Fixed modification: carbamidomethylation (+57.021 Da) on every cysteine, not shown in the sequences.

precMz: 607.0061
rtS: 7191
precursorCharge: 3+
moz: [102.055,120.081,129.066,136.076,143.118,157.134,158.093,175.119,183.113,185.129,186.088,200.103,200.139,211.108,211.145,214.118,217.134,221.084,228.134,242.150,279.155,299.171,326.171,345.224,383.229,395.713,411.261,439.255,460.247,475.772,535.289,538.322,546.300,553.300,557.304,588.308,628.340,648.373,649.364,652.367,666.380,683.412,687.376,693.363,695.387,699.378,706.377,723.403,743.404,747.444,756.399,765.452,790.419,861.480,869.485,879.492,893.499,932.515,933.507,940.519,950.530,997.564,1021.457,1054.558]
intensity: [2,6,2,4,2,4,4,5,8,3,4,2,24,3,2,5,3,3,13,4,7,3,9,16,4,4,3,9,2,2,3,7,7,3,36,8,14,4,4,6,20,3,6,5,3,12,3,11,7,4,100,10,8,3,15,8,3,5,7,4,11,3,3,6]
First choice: QVPLDLVNAIGAAPDIGR
Assignment confidence: 99%
PTMs: none; Calculated mass: 1817.9999 Da; Mass error: -1.9 ppm; Explained intensity: 78%; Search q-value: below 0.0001; Neutral mass: 1817.996 Da; Order not fixed by the main ion series: Q1-V2, P3-D5, I16-G17
Peak identities: 129.066 is int GA; 157.134 is int AI-CO; 158.093 is y1-NH3; 175.119 is y1; 185.129 is int AI; 186.088 is int NA; 200.103 is int GAA; 200.139 is a2; 211.108 is b2-NH3; 211.145 is int PL; 214.118 is int VN; 228.134 is b2; 242.150 is int AIG; 279.155 is y5++; 299.171 is int NAI; 326.171 is int PLD; 345.224 is y3; 439.255 is int PLDL; 460.247 is y4; 535.289 is b5-H2O; 538.322 is int PLDLV; 553.300 is b5; 557.304 is y5; 628.340 is y6; 648.373 is b6-H2O; 652.367 is int PLDLVN; 666.380 is b6; 699.378 is y7; 747.444 is b7-H2O; 756.399 is y8; 765.452 is b7; 861.480 is b8-H2O; 869.485 is y9; 879.492 is b8; 932.515 is b9-H2O; 933.507 is b9-NH3; 940.519 is y10; 950.530 is b9; 1054.558 is y11

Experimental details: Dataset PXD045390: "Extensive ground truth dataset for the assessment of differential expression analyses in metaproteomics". Digestion enzyme: trypsin. Data were collected with HCD fragmentation on Orbitrap Exploris 480.